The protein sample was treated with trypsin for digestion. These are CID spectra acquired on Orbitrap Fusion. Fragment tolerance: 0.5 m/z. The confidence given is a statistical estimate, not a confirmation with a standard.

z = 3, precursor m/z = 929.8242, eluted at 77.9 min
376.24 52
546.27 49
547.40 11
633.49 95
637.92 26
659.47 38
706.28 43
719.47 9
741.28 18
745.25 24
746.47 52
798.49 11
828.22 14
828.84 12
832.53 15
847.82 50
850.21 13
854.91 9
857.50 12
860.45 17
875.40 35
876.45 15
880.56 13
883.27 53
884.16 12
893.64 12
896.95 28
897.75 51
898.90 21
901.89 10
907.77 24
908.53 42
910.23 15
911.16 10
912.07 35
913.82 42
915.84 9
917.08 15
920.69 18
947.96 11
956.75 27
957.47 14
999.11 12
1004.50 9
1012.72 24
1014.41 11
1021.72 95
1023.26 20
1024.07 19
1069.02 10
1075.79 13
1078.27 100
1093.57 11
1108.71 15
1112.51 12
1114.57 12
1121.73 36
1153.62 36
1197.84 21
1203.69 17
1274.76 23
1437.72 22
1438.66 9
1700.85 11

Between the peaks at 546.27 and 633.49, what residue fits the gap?
Measured gap 87.22 versus residue mass 87.03: a match to serine (S).

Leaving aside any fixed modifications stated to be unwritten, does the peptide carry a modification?
Yes, the peptide is modified: a TMT 6/10/11-plex tag on the N-terminus, acetylation on K19 and a TMT 6/10/11-plex tag on K20.

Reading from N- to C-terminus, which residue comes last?
K = lysine.

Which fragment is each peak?
y1 at 376.24, y2 at 546.27, y3 at 633.49, y5 at 875.40, y7 at 1093.57, y17++ at 1114.57, b4 at 659.47, b6 at 860.45, b9 at 1203.69, b10 at 1274.76, b10++ at 637.92, b11 at 1437.72, b11++ at 719.47, b13++ at 847.82, b14++ at 883.27, b17++ at 1078.27, b18++ at 1121.73, b15-H2O++ at 947.96, b17-H2O++ at 1069.02, b18-H2O++ at 1112.51, b19-H2O++ at 1197.84, a6 at 832.53, y4 or b5 at 746.47, b16-H2O++ or y15-H2O++ at 1012.72, y15++ or b16++ at 1021.72, b8 or y7-H2O at 1075.79, y2 isotope at 547.40, y5 isotope at 876.45, b11 isotope at 1438.66

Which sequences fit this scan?
[TMT6plex]-QTTVSNSQQAYQEAFEISK[Acetyl]K[TMT6plex] (prob. 99%)

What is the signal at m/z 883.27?
m/z 883.27 is due to b14++, that is, the first 14 residues (QTTVSNSQQAYQEA), charge 2+.